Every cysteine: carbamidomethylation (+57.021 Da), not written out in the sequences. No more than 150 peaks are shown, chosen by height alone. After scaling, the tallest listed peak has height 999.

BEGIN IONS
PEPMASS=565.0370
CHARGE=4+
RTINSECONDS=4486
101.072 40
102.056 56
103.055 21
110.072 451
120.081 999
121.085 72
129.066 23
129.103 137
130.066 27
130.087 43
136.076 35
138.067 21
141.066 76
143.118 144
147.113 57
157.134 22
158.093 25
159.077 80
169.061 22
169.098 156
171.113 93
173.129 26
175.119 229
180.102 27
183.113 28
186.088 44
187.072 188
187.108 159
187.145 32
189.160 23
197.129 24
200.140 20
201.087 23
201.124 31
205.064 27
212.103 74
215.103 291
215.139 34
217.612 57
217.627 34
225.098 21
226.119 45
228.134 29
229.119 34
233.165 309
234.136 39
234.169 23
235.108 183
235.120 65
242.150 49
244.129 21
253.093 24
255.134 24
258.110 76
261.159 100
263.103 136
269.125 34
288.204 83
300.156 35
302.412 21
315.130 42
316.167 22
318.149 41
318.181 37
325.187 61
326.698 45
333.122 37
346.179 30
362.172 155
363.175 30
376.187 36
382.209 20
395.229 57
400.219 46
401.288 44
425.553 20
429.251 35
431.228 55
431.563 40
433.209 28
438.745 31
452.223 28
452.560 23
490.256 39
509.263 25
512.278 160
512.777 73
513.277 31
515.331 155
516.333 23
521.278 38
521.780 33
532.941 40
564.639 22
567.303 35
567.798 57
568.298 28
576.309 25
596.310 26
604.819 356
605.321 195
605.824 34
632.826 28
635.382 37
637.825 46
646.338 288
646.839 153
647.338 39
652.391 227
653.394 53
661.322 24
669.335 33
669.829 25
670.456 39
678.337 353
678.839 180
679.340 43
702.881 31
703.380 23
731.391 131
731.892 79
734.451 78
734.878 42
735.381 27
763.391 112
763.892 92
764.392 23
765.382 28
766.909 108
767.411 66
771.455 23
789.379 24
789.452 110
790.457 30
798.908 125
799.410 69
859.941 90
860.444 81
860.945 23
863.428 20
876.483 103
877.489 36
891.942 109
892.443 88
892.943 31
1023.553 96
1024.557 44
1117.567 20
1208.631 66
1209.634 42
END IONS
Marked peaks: y1 (175.119), y2 (288.204), y3 (401.288), y4 (515.331), y5 (652.391), y5++ (326.698), y6 (789.452), y6++ (395.229), y7 (876.483), y7++ (438.745), y8 (1023.553), y8++ (512.278), y9++ (576.309), y10 (1208.631), y10++ (604.819), y11++ (678.337), y12++ (734.878), y12+++ (490.256), y13++ (763.391), y13+++ (509.263), y14++ (798.908), y14+++ (532.941), y15++ (863.428), y16++ (891.942), b2 (215.103), b3 (362.172), b6 (661.322), b8 (789.379), y1-NH3 (158.093), y9-H2O++ (567.303), y9-NH3++ (567.798), y10-NH3++ (596.310), y11-CH4SO++ (646.338), y11-H2O++ (669.335), y12-CH4SO++ (702.881), y13-CH4SO++ (731.391), y14-CH4SO++ (766.909), y16-CH4SO++ (859.941), a2 (187.108), int AG (129.066), int LG-CO (143.118), int GE-CO (159.077), int GE-H2O (169.061), int LG (171.113), int GQ (186.088), int GE (187.072), int NI-CO (200.140), int EA (201.087), int M(ox)G (205.064), int SH (225.098), int NI (228.134), int FL-CO (233.165), int FS (235.108), int AGI (242.150), int GEA (258.110), int FL (261.159), int DF (263.103), int LGE (300.156), int GEAG (315.130), int GIM(ox) (318.149), int FLG (318.181), int M(ox)GQ (333.122), int DFL (376.187), int DFLG (433.209), imm Q (101.072), imm E (102.056), imm H (110.072), imm F (120.081), imm F iso1 (121.085), int FL-CO iso1 (234.169), b3 iso1 (363.175), y8++ iso1 (512.777), y8++ iso2 (513.277), y4 iso1 (516.333), y9-NH3++ iso1 (568.298), y10++ iso1 (605.321), y10++ iso2 (605.824), y11-CH4SO++ iso1 (646.839), y11-CH4SO++ iso2 (647.338), y5 iso1 (653.394), y11++ iso1 (678.839), y11++ iso2 (679.340), y12-CH4SO++ iso1 (703.380), y13-CH4SO++ iso1 (731.892), y12++ iso1 (735.381), y13++ iso1 (763.892), y13++ iso2 (764.392), y14-CH4SO++ iso1 (767.411), y6 iso1 (790.457), y14++ iso1 (799.410), y16-CH4SO++ iso1 (860.444), y16-CH4SO++ iso2 (860.945), y7 iso1 (877.489), y16++ iso1 (892.443), y16++ iso2 (892.943), y8 iso1 (1024.557), y10 iso1 (1209.634)
What it could be: {"VDFLGEAGIM(ox)GQFSHHNIIR": 0.99}
PTMs: oxidation on M10; Elemental formula: C100H153N29O29S; Precursor error: +3.5 ppm; Explained intensity: 82%; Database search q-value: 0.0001; Protein: Ephrin type-A receptor 2 (EPHA2, P29317); Stretches of unproven order: V1-D2

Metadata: The sample was taken from Homo sapiens. Lysis in SDC buffer, reduction/alkylation, trypsin/LysC digestion; basic reversed-phase fractionation into 96 fractions concatenated into pools; K-ε-GG antibody diGly enrichment; nanoLC (50 cm C18) on Q Exactive HF-X, DDA Top12 HCD for library. Sample conditions: strain: U2OS; material: cells; treatment: MG132 (proteasome inhibitor); dose: 10 µM; time: 4 h; medium: DMEM with 10% fetal bovine serum; extract: diGly (K-ε-GG) antibody enrichment; fraction: pool P1. The proteins had been digested by trypsin. Tandem mass spectra were obtained by HCD.